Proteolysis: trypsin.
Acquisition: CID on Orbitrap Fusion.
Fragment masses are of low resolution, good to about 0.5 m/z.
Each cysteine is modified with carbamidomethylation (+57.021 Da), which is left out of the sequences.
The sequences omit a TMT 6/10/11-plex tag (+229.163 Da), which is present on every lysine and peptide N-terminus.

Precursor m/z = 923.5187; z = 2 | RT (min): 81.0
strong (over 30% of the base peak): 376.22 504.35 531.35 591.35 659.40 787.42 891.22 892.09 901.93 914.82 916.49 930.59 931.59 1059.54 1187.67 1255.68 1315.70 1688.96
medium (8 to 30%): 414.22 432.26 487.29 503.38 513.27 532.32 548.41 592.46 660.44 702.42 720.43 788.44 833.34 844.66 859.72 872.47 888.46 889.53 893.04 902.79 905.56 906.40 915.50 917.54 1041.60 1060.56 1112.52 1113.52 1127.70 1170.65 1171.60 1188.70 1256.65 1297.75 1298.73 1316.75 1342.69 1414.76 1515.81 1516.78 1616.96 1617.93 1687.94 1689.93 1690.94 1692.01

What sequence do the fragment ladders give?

For precursor m/z 923.5187 and charge 2+: neutral mass 1845.023 Da.

In the y series, reading runs from the C-terminus and begins at water plus a proton (19.018):
y1 376.22: +357.20 = K(+229.16)
y(n) 504.35: +128.13 = maybe Q, or A + G; order not shown
y(n) 591.35: +87.00 = S
y(n) 720.43: +129.08 = E
y(n) 930.59: +210.16 = maybe L/I + P; order not shown
y(n) 1059.54: +128.95 = E
y(n) 1187.67: +128.13 = Q
y(n) 1315.70: +128.03 = Q
y(n) 1414.76: +99.06 = V
y(n) 1515.81: +101.05 = T
From the last y ion to the intact peptide (MH+): 330.22 = T with the terminal +229.16

b ladder (N-terminus first), start = proton (1.007):
b2 432.26: +431.25 = maybe A + M, or D + S, or T + T, after taking off the terminal +229.16; order not shown
b3 531.35: +99.09 = V
b4 659.40: +128.05 = Q
b5 787.42: +128.02 = Q
b6 916.49: +129.07 = E
b(n) 1255.68: +339.19 = residues left unassigned
b(n) 1342.69: +87.01 = S
Between the last b ion and the whole peptide (MH+ - H2O): 485.33 = maybe K(+229.16) + Q; order not shown

These singly charged ions give only part of the sequence: TTVQQE(210.16 Da)ES(128.13 Da)K.

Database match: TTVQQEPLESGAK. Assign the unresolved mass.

210.16 Da is PL, whose residues add up to 210.137.
128.13 Da is GA, whose residues add up to 128.059.
Peptide mass: 1845.025 Da (calculated).

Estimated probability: 99%
Explained peaks: 376.22 is y1 | 414.22 is b2-H2O | 432.26 is b2 | 487.29 is y3-NH3 | 503.38 is a3 | 504.35 is y3 | 513.27 is b3-H2O | 531.35 is b3 | 532.32 is b3 isotope | 591.35 is y4 | 592.46 is y4 isotope | 659.40 is b4 | 660.44 is b4 isotope | 702.42 is y5-H2O | 720.43 is y5 | 787.42 is b5 | 788.44 is b5 isotope | 888.46 is a6 | 914.82 is precursor-H2O 2+ | 916.49 is b6 | 917.54 is b6 isotope | 930.59 is y7 | 931.59 is y7 isotope | 1041.60 is y8-H2O | 1059.54 is y8 | 1060.56 is y8 isotope | 1170.65 is y9-NH3 | 1171.60 is y9-NH3 isotope | 1187.67 is y9 | 1188.70 is y9 isotope | 1255.68 is b9 | 1256.65 is b9 isotope | 1315.70 is y10 | 1316.75 is y10 isotope | 1342.69 is b10 | 1414.76 is y11 | 1515.81 is y12 | 1516.78 is y12 isotope